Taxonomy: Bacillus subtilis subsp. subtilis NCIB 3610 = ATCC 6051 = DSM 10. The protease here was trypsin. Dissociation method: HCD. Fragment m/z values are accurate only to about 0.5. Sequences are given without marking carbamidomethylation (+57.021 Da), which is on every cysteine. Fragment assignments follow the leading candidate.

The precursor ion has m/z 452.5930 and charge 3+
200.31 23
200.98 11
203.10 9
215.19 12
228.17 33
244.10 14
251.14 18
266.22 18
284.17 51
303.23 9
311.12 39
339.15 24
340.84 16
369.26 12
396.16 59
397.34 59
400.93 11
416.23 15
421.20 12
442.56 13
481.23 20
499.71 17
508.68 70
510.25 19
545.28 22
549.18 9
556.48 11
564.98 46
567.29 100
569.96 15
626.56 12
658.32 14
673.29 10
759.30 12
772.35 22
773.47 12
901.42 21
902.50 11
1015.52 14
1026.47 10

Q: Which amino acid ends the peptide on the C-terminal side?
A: Arginine, symbol R.

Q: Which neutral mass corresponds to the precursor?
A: 1354.757 Da, which is the difference m/z − 1.00728 multiplied by 3.

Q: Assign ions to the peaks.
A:
b2 or b4^2: 228.17
y2: 303.23
y8^3: 339.15
b6-H2O^2: 340.84
b7-H2O^2: 397.34
y3: 416.23
y8^2: 508.68
y4: 545.28
y9^2: 564.98
y5: 658.32
y6: 772.35
y6 13C: 773.47
y7: 901.42
y7 13C: 902.50
y8: 1015.52

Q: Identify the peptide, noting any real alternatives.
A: NIINENLEIKR
Assignment confidence: high, 99%
Also possible: none close